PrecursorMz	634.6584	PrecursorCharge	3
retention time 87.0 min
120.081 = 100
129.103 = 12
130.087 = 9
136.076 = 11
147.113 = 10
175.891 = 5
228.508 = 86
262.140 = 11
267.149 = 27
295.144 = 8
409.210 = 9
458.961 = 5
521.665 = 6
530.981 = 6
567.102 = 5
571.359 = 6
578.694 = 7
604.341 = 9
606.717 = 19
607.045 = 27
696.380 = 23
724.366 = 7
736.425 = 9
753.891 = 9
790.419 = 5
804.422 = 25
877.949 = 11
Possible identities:
- FFTDLRDGIISDIFDK: 90%
Error: -1.9 ppm
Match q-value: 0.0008
Source protein: Interferon-induced, double-stranded RNA-activated protein kinase (EIF2AK2, P19525)
Organism: Homo sapiens
Measured neutral mass: 1900.953 Da
Peaks accounted for: 120.081 is F immonium, 267.149 is a2, 804.422 is y14²⁺, 696.380 is y12²⁺, 129.103 is y1-H2O, 262.140 is y2, 877.949 is y15²⁺, 147.113 is y1, 409.210 is y3, 130.087 is y1-NH3, 753.891 is y13²⁺, 295.144 is b2

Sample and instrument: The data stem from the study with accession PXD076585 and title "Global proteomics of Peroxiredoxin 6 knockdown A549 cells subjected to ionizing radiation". Organism: Homo sapiens. Experimental condition: strain: A549; material: cells. The proteins had been digested by trypsin. Fragmentation: HCD; instrument: Orbitrap Exploris 480.